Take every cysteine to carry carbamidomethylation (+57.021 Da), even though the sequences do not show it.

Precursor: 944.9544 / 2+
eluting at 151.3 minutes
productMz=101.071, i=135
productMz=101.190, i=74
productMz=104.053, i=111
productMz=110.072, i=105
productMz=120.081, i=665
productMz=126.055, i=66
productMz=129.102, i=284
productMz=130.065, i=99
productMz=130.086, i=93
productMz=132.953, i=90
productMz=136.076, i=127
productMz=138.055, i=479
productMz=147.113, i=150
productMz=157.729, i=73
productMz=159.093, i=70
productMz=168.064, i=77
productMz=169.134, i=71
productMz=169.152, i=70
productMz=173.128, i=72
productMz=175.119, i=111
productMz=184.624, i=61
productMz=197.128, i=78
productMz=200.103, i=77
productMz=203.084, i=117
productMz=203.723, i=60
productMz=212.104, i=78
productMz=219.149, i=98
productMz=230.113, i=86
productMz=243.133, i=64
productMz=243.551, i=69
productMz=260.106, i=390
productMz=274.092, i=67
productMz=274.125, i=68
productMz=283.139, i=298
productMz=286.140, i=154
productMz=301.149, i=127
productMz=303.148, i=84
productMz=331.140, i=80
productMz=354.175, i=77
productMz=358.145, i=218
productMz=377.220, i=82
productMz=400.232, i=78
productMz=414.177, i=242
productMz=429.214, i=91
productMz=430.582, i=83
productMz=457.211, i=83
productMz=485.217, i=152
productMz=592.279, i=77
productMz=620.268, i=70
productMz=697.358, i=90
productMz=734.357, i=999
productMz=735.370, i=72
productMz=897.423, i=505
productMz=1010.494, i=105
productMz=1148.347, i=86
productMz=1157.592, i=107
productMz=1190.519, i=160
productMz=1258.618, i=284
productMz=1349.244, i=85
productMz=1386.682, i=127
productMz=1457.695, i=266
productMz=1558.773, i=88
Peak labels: {"y1+ +K": 147.113, "y3+ +VM": 377.220, "y6+ +PME": 734.357, "y7+ +Y": 897.423, "y8+ +I": 1010.494, "y9+ +F": 1157.592, "y10+ +T": 1258.618, "y11+ +Q": 1386.682, "y12+ +A": 1457.695, "y13+ +T": 1558.773, "b2+ +MA": 203.084, "b3+ +G": 260.106, "b4+ +A": 331.140, "y1-H2O+": 129.102, "y1-NH3+": 130.086, "y5-NH3+": 620.268, "b5-H2O+": 414.177, "b6-H2O+": 485.217, "a4+": 303.148, "int(AQ)": 200.103, "int(QT-H2O)": 212.104, "int(QT)": 230.113, "int(TAQ-H2O)": 283.139, "int(TAQ)": 301.149, "int(PME)": 358.145, "int(PMEV)": 457.211, "immonium Q": 101.071, "immonium M": 104.053, "immonium F": 120.081, "immonium Y": 136.076}
Possible peptides: {"MAGATAQTFIYPMEVMK": "99%"}
PTMs: none
Theoretical neutral mass: 1887.8933 Da
Mass error: +0.5 ppm
Explained intensity: 67%
Bonds covered: 12 of 16
From protein: Mitochondrial adenyl nucleotide antiporter SLC25A24 (SLC25A24, Q6NUK1)
Peptide ends: one end was not made by the enzyme

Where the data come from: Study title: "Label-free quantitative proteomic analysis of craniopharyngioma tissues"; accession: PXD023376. In terms of species, the sample is from Homo sapiens. Digestion of the proteins employed trypsin. Peptides were fragmented with HCD and the spectra were recorded on Q Exactive Plus.